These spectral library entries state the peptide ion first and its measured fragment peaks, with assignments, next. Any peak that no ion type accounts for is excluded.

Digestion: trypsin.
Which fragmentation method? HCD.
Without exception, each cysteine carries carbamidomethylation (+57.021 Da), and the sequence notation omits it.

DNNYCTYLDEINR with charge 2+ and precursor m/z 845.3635
1346.61 / 757 = y10;
1183.53 / 950 = y9;
1023.50 / 1000 = y8;
922.46 / 800 = y7;
759.40 / 535 = y6;
531.29 / 526 = y4;
344.12 / 557 = b3;
230.08 / 454 = b2
ID confidence: high, 99%